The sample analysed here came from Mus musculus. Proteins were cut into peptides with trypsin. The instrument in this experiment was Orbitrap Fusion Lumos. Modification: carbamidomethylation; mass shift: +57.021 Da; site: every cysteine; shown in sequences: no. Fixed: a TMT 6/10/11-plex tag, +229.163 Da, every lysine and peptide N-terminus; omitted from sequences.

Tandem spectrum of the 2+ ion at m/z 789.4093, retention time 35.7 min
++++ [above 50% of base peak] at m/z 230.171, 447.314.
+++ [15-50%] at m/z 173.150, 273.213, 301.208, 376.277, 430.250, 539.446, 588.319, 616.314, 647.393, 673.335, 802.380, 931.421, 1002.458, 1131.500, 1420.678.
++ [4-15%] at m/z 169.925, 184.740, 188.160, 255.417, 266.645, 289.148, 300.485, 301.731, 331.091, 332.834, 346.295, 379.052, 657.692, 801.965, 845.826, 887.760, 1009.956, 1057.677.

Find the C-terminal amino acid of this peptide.
K, that is, lysine.

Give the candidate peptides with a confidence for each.
1) AEGEGEEAEAK (99%)

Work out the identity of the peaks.
- intact tag, 230.171
- a1, 273.213
- b1, 301.208
- y1, 376.277
- b2, 430.250
- y2, 447.314
- a4, 588.319
- b4, 616.314
- y4, 647.393
- b5, 673.335
- b6, 802.380
- b7, 931.421
- b8, 1002.458
- b9, 1131.500

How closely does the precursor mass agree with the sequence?
The expected m/z is 789.4066, making the error +3.4 ppm.